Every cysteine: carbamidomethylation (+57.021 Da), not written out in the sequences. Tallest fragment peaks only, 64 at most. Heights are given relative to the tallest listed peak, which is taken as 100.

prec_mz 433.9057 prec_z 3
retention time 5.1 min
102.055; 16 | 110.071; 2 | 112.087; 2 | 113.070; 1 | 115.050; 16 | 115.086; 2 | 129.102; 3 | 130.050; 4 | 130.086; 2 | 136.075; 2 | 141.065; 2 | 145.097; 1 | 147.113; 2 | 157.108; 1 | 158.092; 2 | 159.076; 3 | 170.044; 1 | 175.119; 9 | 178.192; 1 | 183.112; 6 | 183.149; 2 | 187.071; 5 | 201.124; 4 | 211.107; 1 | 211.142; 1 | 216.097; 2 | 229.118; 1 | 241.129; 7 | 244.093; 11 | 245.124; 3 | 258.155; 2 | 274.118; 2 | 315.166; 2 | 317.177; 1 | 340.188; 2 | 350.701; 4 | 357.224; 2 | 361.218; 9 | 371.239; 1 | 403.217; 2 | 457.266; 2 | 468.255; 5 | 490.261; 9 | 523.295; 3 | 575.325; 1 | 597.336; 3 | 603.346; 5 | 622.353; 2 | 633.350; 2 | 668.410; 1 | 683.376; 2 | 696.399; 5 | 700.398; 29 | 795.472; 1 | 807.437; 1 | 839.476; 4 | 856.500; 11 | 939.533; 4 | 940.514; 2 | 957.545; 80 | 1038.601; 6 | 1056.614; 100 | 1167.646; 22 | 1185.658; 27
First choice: GGEVTRPLEVSR [99%]
Elemental formula: C54H94N18O19 | Matched intensity: 86% | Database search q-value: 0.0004 | Residues the ladder does not order: V10-S11
Ion assignments: 175.12 (y1) | 361.22 (y3) | 490.26 (y4) | 603.35 (y5) | 700.40 (y6) | 350.70 (y6^2) | 856.50 (y7) | 957.55 (y8) | 1056.61 (y9) | 1185.66 (y10) | 115.05 (b2) | 244.09 (b3) | 157.11 (y1-H2O) | 158.09 (y1-NH3) | 245.12 (y2-NH3) | 683.38 (y6-NH3) | 839.48 (y7-NH3) | 939.53 (y8-H2O) | 940.51 (y8-NH3) | 1038.60 (y9-H2O) | 1167.65 (y10-H2O) | 216.10 (a3) | 159.08 (int. GE-CO) | 183.11 (int. VT-H2O) | 183.15 (int. PL-CO) | 187.07 (int. GE) | 201.12 (int. VT) | 211.11 (int. EV-H2O) | 211.14 (int. PL) | 229.12 (int. EV) | 258.16 (int. TR) | 340.19 (int. PLE) | 357.22 (int. VTR) | 102.06 (imm E) | 112.09 (imm R-NH3)

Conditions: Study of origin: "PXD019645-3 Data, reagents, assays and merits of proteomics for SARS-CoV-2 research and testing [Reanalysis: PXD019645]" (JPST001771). Sample conditions: material: cells. Cleavage enzyme: trypsin. Instrument = Orbitrap Fusion Lumos.